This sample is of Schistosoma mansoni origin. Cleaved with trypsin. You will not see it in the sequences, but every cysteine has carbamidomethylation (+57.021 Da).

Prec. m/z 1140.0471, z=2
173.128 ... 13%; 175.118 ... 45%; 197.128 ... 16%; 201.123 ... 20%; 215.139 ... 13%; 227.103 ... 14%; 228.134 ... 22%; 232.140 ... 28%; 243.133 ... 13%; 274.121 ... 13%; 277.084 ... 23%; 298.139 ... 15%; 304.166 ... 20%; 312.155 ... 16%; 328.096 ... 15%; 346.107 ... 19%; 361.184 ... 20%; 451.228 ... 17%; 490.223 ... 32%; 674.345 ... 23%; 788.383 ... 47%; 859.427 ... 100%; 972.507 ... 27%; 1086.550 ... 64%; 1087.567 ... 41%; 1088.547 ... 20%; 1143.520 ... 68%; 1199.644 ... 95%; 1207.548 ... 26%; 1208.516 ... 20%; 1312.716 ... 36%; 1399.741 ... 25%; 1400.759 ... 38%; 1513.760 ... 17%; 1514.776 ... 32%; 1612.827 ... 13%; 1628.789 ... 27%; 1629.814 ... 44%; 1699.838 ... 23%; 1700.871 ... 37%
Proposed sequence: FGVM(ox)EADNSLLNIANAIEEGR
Assignment confidence: confident
Mods: oxidation on M4
Chemical formula: C96H155N27O35S
Calculated monoisotopic mass: 2278.0900 Da
Intensity explained: 58%
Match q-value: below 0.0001
Measured neutral mass: 2278.080 Da
Peaks accounted for: SL-CO internal at 173.128, y1 at 175.118, SL internal at 201.123, IE-CO internal at 215.139, LN internal at 228.134, y2 at 232.140, IE internal at 243.133, M(ox)E internal at 277.084, b3 at 304.166, y3 at 361.184, y4 at 490.223, y6 at 674.345, y7 at 788.383, y8 at 859.427, y9 at 972.507, y10 at 1086.550, y11 at 1199.644, y12 at 1312.716, y13 at 1399.741, y16 at 1699.838